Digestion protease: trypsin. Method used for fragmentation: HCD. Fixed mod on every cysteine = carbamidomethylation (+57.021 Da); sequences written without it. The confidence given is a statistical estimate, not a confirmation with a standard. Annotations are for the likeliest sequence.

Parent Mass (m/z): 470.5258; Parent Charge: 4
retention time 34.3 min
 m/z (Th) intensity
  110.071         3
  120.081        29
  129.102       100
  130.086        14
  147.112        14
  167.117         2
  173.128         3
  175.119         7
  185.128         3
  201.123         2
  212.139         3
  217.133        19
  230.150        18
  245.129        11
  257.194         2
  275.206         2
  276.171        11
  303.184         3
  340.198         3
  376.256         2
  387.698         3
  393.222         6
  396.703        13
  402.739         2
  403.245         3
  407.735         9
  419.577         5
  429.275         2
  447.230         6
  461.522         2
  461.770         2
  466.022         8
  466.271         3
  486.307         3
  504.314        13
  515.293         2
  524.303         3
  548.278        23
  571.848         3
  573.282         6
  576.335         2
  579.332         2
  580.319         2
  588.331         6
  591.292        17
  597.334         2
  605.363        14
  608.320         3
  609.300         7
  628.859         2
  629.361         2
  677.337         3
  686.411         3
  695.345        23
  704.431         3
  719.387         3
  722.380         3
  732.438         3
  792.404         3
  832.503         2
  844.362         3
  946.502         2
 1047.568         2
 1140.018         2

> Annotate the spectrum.
immonium F 120.08
y1-H2O 129.10
y1-NH3 130.09
y1 147.11
y2 275.21
y6^2 303.18
y3 376.26
b7-H2O^2 407.74
y4-H2O 429.28
precursor-H2O^4 466.02
precursor-NH3^4 466.27
y5-H2O 486.31
y5 504.31
y11-H2O^2 571.85
b5-H2O 573.28
b10-H2O^2 579.33
b10^2 588.33
b5 591.29
y6 605.36
b11-H2O^2 628.86
b11-NH3^2 629.36
y7-H2O 686.41
y7 704.43
b6 719.39
b8 946.50
b9 1047.57

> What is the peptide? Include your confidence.
1. [Gln->pyro-Glu]-QGFKFKLNTKVTGATKK: 99%

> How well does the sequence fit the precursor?
Since the calculated m/z is 470.5255, the error works out to +0.7 ppm.